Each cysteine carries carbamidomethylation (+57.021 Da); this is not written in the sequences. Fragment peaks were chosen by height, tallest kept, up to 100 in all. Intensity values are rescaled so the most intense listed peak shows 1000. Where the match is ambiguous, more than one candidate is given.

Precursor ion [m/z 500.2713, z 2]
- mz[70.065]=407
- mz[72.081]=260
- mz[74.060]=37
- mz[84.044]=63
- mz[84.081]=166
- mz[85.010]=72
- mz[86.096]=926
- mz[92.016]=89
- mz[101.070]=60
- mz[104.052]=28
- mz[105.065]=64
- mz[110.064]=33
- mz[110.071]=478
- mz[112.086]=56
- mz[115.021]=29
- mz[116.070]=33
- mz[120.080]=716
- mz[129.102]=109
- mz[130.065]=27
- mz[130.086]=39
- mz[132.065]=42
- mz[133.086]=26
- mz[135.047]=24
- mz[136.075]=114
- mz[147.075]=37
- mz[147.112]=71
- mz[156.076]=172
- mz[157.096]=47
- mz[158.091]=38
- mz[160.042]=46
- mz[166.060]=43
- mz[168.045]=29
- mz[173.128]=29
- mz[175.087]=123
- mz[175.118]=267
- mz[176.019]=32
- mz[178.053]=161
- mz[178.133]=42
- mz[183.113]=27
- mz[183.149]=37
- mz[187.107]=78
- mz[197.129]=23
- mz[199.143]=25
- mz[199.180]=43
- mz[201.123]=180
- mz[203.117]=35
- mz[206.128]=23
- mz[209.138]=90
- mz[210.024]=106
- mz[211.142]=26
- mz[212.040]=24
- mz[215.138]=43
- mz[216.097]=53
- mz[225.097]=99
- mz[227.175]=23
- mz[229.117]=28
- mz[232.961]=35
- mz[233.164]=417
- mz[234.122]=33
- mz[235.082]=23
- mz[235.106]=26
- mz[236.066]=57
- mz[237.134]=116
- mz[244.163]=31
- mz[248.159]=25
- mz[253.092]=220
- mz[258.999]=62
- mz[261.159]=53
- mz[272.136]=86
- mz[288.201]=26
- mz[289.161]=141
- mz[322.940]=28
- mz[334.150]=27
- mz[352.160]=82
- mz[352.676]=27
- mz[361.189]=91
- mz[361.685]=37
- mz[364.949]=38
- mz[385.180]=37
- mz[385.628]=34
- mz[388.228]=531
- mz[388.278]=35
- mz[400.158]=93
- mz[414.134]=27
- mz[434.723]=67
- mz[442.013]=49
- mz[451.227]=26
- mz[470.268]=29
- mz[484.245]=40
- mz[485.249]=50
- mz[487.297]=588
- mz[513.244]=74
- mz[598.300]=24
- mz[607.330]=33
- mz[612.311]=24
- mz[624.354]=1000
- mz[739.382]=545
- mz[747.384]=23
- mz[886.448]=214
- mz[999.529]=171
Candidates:
1) LFDHVVNR [near certain]
Modified residues: none
Monoisotopic mass: 998.5298 Da
Precursor error: -1.7 ppm
Bonds covered: 7 of 7
Source protein: Unconventional myosin-VI (Myo6, Q64331)
Location: 431-438
Protein's organism: Mus musculus
Measured neutral mass: 998.528 Da
Peak assignments:
175.12	y1+
289.16	y2+
388.23	y3+
487.30	y4+
624.35	y5+
739.38	y6+
886.45	y7+
261.16	b2+
513.24	b4+
612.31	b5+
158.09	y1-NH3+
272.14	y2-NH3+
470.27	y4-NH3+
607.33	y5-NH3+
361.19	y6-H2O++
361.69	y6-NH3++
434.72	y7-H2O++
233.16	a2+
485.25	a4+
999.53	precursor+
199.14	internal-VV
209.14	internal-HV-CO
225.10	internal-DH-CO
237.13	internal-HV
253.09	internal-DH
352.16	internal-DHV
400.16	internal-FDH
451.23	internal-DHVV
72.08	Imm-V
86.10	Imm-L/I
110.07	Imm-H
112.09	Imm-R-NH3
120.08	Imm-F

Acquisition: Material from Mus musculus was analysed. Sample details: strain: C57BL/6J; material: testis; time: 8 weeks of age; extract: calmodulin immunoprecipitation eluate. Digestion was done with trypsin. Measured on Q Exactive HF. Fragment m/z values are singly charged equivalents where a charge could be assigned, and as recorded otherwise.